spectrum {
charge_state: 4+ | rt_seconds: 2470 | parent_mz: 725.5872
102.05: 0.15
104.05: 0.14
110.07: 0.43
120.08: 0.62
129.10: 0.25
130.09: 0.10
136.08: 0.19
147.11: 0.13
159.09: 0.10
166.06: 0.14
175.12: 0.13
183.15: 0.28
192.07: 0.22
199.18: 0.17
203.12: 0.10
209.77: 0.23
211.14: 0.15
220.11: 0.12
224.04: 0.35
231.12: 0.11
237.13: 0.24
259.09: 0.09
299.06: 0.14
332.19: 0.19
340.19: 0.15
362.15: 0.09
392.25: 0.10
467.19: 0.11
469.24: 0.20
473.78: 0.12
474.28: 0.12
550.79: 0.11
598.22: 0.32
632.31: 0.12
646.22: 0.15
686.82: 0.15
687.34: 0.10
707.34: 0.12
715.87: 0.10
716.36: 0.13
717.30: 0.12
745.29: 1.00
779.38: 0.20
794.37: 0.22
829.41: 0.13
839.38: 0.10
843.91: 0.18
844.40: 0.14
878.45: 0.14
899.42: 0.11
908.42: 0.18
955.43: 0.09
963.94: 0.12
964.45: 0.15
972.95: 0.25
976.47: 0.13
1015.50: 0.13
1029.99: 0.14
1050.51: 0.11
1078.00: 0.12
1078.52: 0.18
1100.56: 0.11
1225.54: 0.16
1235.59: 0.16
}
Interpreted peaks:
147.11  y1
332.19  y3
469.24  y4
632.31  y5
779.38  y6
878.45  y7
1015.50  y8
1235.59  y10
686.82  y11^2
794.37  y13^2
843.91  y14^2
908.42  y15^2
972.95  y16^2
1078.00  y18^2
237.13  b2
467.19  b4
598.22  b5
745.29  b6
955.43  b8
129.10  y1-H2O
130.09  y1-NH3
899.42  y15-H2O^2
963.94  y16-H2O^2
964.45  y16-NH3^2
717.30  a6
183.15  PL-CO internal
211.14  PL internal
259.09  EE internal
340.19  PLE internal
102.05  imm E
104.05  imm M
110.07  imm H
120.08  imm F
136.08  imm Y
Possible peptides:
1) VHDDMFPLEEVSQHGYHVFYHGQK (99%)
Calculated monoisotopic mass: 2898.3184 Da; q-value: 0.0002; Neutral mass: 2898.320 Da; Stretches of unproven order: V1-H2, P7-L8, S12-Q13, G15-Y16, G22-Q23

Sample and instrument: Cleavage enzyme: trypsin. Tandem mass spectra were obtained on Q Exactive HF.